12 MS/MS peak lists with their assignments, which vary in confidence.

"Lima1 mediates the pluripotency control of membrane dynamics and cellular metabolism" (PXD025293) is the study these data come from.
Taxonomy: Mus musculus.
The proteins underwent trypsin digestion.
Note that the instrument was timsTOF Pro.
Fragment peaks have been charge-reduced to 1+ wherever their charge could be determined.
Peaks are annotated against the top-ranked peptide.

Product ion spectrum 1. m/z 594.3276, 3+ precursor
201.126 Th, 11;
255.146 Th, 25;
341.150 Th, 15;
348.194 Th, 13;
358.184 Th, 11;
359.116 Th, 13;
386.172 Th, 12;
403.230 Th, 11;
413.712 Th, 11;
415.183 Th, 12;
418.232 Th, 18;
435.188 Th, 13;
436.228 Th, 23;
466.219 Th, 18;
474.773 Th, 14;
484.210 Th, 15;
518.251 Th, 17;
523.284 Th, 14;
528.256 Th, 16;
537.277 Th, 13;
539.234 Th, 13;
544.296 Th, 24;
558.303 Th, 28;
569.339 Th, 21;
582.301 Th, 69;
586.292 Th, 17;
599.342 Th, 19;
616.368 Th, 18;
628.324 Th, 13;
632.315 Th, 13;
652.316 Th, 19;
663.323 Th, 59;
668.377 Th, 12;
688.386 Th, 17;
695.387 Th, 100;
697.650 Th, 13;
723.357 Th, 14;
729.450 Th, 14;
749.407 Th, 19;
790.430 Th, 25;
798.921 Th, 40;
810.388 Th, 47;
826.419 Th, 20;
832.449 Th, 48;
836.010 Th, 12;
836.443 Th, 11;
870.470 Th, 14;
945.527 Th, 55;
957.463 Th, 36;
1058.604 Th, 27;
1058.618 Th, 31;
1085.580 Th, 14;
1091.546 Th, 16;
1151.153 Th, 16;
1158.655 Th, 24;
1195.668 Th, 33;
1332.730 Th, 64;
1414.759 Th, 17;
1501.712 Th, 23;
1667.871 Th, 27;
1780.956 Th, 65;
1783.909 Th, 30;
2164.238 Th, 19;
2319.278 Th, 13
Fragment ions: 695.387 -> y5 | 582.301 -> y4 | 1780.956 -> precursor | 1332.730 -> y10 | 945.527 -> y7 | 832.449 -> y6 | 798.921 -> y12^2+ | 1195.668 -> y9 | 1058.618 -> y8 | 558.303 -> a5 | 1667.871 -> y13 | 255.146 -> y2-NH3 | 586.292 -> b5 | 723.357 -> b6 | 348.194 -> y5^2+ | 539.234 -> int. TYHH | 836.443 -> b7
Ranked matches: {"LATYHHIIHLFYPR": "secure, 99%"}

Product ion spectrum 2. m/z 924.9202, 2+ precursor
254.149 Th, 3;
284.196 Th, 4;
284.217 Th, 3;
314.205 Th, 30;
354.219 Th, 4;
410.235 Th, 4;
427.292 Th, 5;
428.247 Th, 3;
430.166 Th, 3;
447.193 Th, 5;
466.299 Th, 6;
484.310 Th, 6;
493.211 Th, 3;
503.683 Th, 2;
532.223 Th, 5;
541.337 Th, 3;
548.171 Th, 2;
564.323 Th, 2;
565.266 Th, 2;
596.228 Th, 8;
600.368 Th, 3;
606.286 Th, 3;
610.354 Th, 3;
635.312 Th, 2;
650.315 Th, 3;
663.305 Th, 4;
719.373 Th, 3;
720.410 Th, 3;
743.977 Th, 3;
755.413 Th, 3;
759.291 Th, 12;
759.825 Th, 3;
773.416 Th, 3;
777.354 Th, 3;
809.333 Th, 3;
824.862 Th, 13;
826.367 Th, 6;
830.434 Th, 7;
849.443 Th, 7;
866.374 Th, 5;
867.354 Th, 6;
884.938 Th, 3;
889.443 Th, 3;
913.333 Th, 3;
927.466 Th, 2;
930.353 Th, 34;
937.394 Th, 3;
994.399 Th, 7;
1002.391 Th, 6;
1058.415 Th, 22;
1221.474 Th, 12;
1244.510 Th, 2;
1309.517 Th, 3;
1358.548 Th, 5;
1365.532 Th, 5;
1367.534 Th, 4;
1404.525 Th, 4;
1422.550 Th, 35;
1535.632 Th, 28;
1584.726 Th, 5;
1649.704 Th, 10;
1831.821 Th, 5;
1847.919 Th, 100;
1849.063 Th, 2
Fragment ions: 1422.550 -> y14 | 930.353 -> y8 | 314.205 -> b3 | 1535.632 -> y15 | 1058.415 -> y10 | 824.862 -> y16^2+ | 1221.474 -> y11 | 759.291 -> y6 | 596.228 -> y5 | 830.434 -> b9-H2O | 466.299 -> b5-H2O | 484.310 -> b5 | 427.292 -> b4 | 1584.726 -> y16-CH4SO | 1358.548 -> y14-CH4SO | 1365.532 -> y13 | 1404.525 -> y14-H2O | 284.196 -> int. IIG | 541.337 -> b6 | 913.333 -> y8-NH3 | 610.354 -> b7-H2O | 773.416 -> b8-H2O | 809.333 -> y7-CH4SO | 937.394 -> y9-CH4SO | 1244.510 -> y12-CH4SO
Ranked matches: {"TVIIGGSYGAGNYGM(ox)C(cam)GR": "secure, 99%"}

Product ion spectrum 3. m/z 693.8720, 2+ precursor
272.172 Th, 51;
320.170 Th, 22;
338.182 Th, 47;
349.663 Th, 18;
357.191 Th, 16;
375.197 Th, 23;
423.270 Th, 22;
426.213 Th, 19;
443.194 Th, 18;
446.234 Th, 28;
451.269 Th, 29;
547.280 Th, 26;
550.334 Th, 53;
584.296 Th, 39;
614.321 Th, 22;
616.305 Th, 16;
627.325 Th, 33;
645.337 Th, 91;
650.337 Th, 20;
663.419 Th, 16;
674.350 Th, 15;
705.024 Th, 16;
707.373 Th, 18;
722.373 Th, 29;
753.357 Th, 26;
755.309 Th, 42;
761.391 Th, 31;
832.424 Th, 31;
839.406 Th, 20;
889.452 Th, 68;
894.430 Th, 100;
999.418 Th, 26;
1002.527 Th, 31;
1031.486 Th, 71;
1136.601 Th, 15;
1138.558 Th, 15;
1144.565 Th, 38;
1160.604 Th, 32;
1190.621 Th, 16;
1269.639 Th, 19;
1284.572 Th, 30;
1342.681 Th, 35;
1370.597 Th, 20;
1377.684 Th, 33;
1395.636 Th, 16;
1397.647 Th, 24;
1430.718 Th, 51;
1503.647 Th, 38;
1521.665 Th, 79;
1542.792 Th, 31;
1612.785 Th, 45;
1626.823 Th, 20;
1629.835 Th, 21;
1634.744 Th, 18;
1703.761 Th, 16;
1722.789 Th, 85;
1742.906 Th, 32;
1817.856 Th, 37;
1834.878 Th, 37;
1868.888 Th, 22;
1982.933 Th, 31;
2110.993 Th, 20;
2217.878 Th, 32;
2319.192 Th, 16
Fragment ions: 889.452 -> y9 | 272.172 -> y2 | 1002.527 -> y10 | 832.424 -> y8 | 761.391 -> y7 | 614.321 -> y6 | 1269.639 -> y13-H2O | 1190.621 -> y12
Ranked matches: {"VPSTIGAFGPTSPR": "probable, 90%"}

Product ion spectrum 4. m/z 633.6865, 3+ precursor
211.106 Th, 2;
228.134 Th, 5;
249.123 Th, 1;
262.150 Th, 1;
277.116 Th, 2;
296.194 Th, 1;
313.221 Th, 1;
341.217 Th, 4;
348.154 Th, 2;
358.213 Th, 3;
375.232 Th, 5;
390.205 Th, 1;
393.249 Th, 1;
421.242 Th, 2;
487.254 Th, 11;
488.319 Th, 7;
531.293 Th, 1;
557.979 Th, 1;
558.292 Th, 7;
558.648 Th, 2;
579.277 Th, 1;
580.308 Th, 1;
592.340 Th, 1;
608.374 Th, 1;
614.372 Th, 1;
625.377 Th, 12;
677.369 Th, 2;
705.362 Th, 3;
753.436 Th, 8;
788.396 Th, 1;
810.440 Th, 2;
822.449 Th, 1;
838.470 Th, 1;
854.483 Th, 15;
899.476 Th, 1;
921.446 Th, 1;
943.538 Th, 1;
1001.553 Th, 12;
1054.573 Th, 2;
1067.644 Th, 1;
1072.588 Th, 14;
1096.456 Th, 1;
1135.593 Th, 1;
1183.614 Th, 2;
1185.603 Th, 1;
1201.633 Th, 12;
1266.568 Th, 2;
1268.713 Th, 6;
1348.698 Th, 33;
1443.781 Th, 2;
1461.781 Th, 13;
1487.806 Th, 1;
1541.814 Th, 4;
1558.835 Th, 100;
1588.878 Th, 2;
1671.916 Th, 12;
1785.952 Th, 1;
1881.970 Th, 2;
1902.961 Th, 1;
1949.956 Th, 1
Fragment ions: 1558.835 -> y13 | 1348.698 -> y11 | 854.483 -> y7 | 1072.588 -> y9 | 1461.781 -> y12 | 1671.916 -> y14 | 1201.633 -> y10 | 625.377 -> y5 | 1001.553 -> y8 | 487.254 -> int. PLFE | 753.436 -> y6 | 558.292 -> int. PLFEA | 488.319 -> y4 | 228.134 -> b2 | 375.232 -> y3 | 341.217 -> b3 | 1541.814 -> y13-NH3 | 358.213 -> int. PLF | 705.362 -> int. PLFEAF | 1054.573 -> y9-H2O | 348.154 -> int. FEA | 1183.614 -> y10-H2O | 277.116 -> int. FE | 421.242 -> b4-NH3 | 1443.781 -> y12-H2O | 211.106 -> b2-NH3 | 810.440 -> b7-NH3 | 1785.952 -> y15 | 557.979 -> y14^3+ | 249.123 -> int. FT | 313.221 -> a3 | 262.150 -> y2 | 390.205 -> int. LFE
Ranked matches: {"LNLPLFEAFTQHLLSR": "secure, 99%"}

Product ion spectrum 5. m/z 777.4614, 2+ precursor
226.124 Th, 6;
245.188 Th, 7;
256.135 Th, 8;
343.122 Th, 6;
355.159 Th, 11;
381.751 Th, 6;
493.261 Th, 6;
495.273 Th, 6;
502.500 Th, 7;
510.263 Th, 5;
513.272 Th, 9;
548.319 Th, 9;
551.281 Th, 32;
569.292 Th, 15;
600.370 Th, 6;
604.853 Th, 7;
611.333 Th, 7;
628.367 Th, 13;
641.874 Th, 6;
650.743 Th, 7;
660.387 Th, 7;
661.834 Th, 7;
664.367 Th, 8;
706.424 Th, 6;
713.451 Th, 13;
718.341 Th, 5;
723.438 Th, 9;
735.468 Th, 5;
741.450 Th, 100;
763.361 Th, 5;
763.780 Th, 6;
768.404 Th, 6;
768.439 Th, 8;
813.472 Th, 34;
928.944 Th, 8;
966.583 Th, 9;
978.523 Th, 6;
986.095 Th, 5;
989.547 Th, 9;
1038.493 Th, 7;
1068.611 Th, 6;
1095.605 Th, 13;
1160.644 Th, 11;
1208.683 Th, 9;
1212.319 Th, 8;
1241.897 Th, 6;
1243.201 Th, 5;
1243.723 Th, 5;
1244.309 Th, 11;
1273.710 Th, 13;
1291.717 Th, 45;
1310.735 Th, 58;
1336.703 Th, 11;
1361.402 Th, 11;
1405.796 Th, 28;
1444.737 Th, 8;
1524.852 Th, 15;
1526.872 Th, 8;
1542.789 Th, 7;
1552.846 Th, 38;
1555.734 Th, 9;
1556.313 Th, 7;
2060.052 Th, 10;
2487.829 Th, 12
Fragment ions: 741.450 -> b7 | 1291.717 -> b12-H2O | 813.472 -> y7 | 1405.796 -> b13-NH3 | 569.292 -> int. PQEIT | 1095.605 -> b10 | 628.367 -> b6 | 713.451 -> a7 | 355.159 -> int. PQE | 723.438 -> b7-H2O | 1208.683 -> b11 | 245.188 -> y2 | 604.853 -> b11^2+ | 600.370 -> a6
Ranked matches: {"KGELSIIPQEITLL": "probable, 85%"}

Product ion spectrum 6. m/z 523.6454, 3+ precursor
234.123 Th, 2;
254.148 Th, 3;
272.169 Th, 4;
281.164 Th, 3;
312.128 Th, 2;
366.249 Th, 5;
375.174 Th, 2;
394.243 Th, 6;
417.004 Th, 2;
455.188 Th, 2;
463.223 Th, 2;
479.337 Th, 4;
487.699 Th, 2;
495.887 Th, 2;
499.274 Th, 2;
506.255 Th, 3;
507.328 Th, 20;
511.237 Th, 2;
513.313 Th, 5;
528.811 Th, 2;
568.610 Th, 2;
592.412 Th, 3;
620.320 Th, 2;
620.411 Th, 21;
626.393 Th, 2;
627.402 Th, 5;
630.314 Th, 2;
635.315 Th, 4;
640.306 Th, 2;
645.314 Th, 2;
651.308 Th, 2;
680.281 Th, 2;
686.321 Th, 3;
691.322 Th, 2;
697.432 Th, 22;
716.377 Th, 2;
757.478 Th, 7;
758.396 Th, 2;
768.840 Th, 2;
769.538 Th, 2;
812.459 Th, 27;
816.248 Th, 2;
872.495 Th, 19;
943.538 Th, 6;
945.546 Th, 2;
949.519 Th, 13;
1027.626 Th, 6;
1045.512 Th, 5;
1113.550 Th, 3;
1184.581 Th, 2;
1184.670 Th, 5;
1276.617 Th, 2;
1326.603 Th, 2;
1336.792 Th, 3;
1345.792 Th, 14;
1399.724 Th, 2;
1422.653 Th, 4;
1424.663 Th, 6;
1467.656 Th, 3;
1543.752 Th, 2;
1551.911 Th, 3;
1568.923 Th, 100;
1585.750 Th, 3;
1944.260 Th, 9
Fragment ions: none
Ranked matches: no confident match

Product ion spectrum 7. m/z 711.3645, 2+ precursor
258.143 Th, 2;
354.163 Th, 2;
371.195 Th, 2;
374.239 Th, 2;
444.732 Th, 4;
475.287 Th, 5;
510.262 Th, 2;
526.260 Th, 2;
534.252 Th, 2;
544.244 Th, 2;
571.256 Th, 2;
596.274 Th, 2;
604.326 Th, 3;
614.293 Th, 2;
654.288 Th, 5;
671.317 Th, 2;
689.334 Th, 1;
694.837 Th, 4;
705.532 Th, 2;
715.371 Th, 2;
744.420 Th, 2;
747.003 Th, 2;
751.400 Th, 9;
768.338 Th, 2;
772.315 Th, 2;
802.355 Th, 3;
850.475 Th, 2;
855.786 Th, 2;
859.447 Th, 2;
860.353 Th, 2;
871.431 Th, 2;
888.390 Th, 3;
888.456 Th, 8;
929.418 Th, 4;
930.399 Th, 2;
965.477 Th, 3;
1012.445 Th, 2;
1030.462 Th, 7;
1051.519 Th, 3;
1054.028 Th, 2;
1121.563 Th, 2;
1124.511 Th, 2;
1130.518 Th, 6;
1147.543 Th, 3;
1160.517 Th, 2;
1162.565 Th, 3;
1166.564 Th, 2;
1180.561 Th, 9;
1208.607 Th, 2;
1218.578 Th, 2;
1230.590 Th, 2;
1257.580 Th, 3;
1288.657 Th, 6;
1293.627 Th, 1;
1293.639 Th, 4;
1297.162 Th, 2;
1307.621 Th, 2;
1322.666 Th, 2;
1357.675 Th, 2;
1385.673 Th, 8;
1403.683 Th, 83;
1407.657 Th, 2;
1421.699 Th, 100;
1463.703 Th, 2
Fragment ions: 1421.699 -> precursor | 1180.561 -> y9 | 751.400 -> y6 | 888.456 -> y7 | 1030.462 -> b8-H2O | 1130.518 -> b9-NH3 | 654.288 -> b5-NH3 | 475.287 -> y4 | 444.732 -> y7^2+ | 1293.639 -> y10 | 929.418 -> b7-H2O | 604.326 -> y5 | 1257.580 -> b10-H2O | 1162.565 -> y9-H2O | 1147.543 -> b9 | 1051.519 -> y8 | 930.399 -> b7-NH3 | 258.143 -> y2-NH3 | 671.317 -> b5 | 354.163 -> b3-NH3 | 374.239 -> y3 | 371.195 -> b3 | 534.252 -> b4 | 526.260 -> y8^2+ | 871.431 -> y7-NH3
Ranked matches: {"QIEYHFETVQK": "probable, 90%"}

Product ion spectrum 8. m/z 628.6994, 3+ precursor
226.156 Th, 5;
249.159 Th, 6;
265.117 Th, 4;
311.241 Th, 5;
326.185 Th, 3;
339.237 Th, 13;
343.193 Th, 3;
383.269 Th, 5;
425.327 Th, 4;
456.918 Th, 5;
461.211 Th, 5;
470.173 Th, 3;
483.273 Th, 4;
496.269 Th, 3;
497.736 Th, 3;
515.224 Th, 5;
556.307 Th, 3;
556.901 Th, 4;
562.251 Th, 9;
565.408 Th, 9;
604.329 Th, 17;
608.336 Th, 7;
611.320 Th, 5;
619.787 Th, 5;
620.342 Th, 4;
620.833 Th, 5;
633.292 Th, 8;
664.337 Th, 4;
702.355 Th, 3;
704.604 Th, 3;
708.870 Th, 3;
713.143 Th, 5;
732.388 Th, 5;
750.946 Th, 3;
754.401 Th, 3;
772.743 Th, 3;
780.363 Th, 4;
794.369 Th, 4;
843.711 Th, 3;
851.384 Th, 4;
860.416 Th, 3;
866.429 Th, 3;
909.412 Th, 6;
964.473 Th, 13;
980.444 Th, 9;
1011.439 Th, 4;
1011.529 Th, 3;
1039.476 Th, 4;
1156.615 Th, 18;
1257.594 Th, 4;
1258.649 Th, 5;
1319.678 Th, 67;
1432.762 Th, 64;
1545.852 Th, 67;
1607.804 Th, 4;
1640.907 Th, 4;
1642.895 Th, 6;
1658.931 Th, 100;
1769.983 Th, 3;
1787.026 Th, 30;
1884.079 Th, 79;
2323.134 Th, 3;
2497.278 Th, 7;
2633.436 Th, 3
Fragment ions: none
Ranked matches: none found

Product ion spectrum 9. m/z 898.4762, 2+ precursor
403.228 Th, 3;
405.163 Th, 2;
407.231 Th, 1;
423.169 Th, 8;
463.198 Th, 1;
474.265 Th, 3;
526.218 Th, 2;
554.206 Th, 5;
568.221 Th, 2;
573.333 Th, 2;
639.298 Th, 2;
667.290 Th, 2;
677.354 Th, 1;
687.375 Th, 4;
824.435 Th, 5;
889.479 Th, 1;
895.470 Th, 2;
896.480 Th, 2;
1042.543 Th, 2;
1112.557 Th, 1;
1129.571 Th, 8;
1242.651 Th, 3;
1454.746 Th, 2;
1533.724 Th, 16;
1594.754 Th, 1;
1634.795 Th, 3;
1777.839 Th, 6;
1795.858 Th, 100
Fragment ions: 1454.746 -> y14 | 1112.557 -> y11 | 677.354 -> y13^2+ | 889.479 -> precursor-H2O^2+
Ranked matches: {"EVLTLQLGHFAGFVGAH": "uncertain, 60%"}

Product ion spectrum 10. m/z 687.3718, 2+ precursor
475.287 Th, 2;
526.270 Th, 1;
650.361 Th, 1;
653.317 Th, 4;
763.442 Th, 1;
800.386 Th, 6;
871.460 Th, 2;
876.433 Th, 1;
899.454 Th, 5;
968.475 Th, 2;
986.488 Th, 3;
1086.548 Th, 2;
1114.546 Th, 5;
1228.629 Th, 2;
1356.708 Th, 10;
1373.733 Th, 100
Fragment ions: 1373.733 -> precursor | 800.386 -> b5 | 899.454 -> b6 | 1114.546 -> b8 | 653.317 -> b4 | 986.488 -> b7 | 871.460 -> a6 | 475.287 -> y4 | 1086.548 -> a8 | 968.475 -> b7-H2O
Ranked matches: {"RFWYFVSQLK": "secure, 99%"}

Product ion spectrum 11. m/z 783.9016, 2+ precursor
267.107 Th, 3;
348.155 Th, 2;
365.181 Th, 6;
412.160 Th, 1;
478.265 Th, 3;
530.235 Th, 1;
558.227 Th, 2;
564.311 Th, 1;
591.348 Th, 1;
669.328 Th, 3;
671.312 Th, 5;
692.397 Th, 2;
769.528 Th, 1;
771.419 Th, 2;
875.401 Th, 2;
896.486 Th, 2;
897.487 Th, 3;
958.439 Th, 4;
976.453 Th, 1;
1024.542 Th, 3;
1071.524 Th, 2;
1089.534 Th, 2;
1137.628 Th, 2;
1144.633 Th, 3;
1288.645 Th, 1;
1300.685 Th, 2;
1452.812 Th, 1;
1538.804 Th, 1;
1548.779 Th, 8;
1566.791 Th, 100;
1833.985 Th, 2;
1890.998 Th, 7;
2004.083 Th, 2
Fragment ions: 1566.791 -> precursor | 365.181 -> y2 | 671.312 -> b5 | 958.439 -> b8-H2O | 478.265 -> y3 | 267.107 -> b2 | 692.397 -> y5 | 875.401 -> b7 | 1137.628 -> y9 | 348.155 -> y2-NH3 | 896.486 -> y7 | 1300.685 -> y10 | 1089.534 -> b9 | 558.227 -> b4 | 1071.524 -> b9-H2O | 591.348 -> y4 | 412.160 -> b3-H2O | 976.453 -> b8 | 530.235 -> a4
Ranked matches: {"HEYQLGFTLIW(diox)K": "probable, 90%"}

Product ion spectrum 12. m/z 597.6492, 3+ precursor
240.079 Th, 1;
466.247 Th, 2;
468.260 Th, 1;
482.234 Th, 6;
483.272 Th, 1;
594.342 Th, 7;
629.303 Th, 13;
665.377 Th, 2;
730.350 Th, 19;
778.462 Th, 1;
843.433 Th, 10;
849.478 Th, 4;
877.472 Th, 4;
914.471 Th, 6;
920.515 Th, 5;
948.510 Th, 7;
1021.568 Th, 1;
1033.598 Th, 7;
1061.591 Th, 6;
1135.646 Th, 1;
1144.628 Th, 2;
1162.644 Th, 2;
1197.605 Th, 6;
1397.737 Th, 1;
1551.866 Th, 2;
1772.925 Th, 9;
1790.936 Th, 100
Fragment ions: none
Ranked matches: not identified